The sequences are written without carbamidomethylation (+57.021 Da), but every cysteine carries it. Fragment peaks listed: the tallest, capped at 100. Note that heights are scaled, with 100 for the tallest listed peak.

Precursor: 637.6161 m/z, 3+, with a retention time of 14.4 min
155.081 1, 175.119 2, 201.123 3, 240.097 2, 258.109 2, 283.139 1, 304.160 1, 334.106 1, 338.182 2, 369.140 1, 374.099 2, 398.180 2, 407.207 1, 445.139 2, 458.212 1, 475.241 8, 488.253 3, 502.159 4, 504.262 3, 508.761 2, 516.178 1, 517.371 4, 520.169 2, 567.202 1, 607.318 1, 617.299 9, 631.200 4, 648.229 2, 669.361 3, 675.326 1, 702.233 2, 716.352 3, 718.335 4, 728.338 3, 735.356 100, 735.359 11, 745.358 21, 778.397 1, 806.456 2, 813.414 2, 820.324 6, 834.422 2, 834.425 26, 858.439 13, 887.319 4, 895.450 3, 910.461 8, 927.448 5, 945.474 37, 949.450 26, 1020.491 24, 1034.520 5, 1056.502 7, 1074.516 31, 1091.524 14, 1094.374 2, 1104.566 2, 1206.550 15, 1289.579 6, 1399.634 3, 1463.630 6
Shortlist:
- ATQEQM(+15.99)DAADVPYHYR | 99%
Mods: oxidation on M6
Chemical formula: C81H119N23O29S
Intensity explained: 51%
Backbone bonds with an ion: 9 of 15
Neutral mass: 1909.826 Da
Order not shown by the fragments: A1-M6, P12-Y13
Peaks accounted for:
y1 175.119
y2 338.182
y3 475.241
y5 735.356
y6 834.425
y7 949.450
y8 1020.491
y9 1091.524
y10 1206.550
y3-NH3 458.212
y5-NH3 718.335
y12-H2O 1463.630
b2-H2O 155.081
b3-H2O 283.139
int(QE-H2O) 240.097
int(QE) 258.109
int(M(+15.99)DA) 334.106
int(PYH) 398.180
int(EQM(+15.99)D) 520.169
Probably co-isolated: SLESLQENAQR/2 at m/z 637.82, with b2 201.123, y4 488.253, y5 617.299, y6 745.358, y7 858.439, y8 945.474, y9 1074.516

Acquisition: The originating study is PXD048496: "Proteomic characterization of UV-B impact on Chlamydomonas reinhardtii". Sample source (organism): Chlamydomonas reinhardtii. Sample details: material: cells, membrane-enriched pellet; treatment: UV-B; time: 16 h; medium: High Salt Medium. The protease here was trypsin. Data acquired on Q Exactive HF.